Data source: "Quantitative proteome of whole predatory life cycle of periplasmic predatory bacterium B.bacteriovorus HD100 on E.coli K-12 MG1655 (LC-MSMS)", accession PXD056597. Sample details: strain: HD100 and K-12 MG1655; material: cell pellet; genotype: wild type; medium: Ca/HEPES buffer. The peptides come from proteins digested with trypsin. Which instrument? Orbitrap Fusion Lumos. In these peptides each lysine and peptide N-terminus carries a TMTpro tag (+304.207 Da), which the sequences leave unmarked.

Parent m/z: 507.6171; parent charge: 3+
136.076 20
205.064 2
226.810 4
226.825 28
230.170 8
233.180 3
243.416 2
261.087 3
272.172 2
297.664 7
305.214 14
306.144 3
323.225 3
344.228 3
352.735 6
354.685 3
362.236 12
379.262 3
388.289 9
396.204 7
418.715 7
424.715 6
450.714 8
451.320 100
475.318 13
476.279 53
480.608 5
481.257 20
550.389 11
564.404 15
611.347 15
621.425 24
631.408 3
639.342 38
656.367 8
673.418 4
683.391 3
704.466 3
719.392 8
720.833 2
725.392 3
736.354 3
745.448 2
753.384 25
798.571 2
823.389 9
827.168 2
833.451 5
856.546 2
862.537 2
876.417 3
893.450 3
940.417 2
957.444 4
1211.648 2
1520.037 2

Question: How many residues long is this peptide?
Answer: The peptide is 8 residues long.

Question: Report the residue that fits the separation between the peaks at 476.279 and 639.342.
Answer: Observed 163.063, residue mass 163.063, matched to tyrosine (Y).

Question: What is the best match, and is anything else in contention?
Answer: GNYNM[+15.9949]GLK
Certainty: 99%

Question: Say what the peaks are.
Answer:
m/z 136.076: immonium Y
m/z 205.064: int M[+15.9949]G
m/z 305.214: tag ion
m/z 362.236: b1
m/z 451.320: y1
m/z 476.279: b2
m/z 564.404: y2
m/z 611.347: a3
m/z 621.425: y3
m/z 639.342: b3
m/z 704.466: y4-CH4SO
m/z 725.392: a4
m/z 736.354: b4-NH3
m/z 753.384: b4
m/z 940.417: b6-NH3
m/z 957.444: b6

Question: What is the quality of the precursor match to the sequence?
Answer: Using the theoretical m/z of 507.6177, one obtains an error of -1.3 ppm.